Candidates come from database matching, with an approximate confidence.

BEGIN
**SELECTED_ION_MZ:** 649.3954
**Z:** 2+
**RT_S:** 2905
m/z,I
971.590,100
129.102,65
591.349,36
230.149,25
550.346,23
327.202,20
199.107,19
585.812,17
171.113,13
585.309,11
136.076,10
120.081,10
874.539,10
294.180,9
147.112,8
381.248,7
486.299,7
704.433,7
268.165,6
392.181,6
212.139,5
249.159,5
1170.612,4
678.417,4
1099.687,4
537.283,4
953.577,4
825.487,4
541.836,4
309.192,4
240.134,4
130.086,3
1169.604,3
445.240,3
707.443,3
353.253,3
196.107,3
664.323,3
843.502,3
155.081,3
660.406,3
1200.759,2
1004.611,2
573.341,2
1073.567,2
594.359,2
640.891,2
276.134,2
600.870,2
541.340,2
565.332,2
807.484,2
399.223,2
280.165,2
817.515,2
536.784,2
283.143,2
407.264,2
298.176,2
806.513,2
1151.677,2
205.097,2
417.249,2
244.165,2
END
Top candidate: PTKPGLLPSLFK - high
Mods: none | Theoretical neutral mass: 1296.7806 Da | Precursor error: -3.3 ppm | Taxon: Homo sapiens | Neutral mass: 1296.776 Da
Fragment ions: y9 (971.59) | y1-H2O (129.10) | y5 (591.35) | int. TK (230.15) | y10^2 (550.35) | b3 (327.20) | b2 (199.11) | a2 (171.11) | immonium F (120.08) | y8 (874.54) | y2 (294.18) | y1 (147.11) | int. PGLL (381.25) | y9^2 (486.30) | y6 (704.43) | int. PGL (268.17) | int. TK-H2O (212.14) | y10 (1099.69) | y9-H2O (953.58) | y10-NH3^2 (541.84) | b3-H2O (309.19) | y1-NH3 (130.09) | int. PSLF (445.24) | b7 (707.44) | int. PG (155.08) | b10 (1004.61) | y5-H2O (573.34) | b6 (594.36) | y11^2 (600.87) | y10-H2O^2 (541.34) | int. PGLLPS (565.33) | int. LPS-H2O (280.17) | y7 (817.52) | y3 (407.26) | int. LPS (298.18) | b11 (1151.68)

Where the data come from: Sample from Homo sapiens. The digest was prepared with trypsin. The technique used to fragment the peptides was HCD.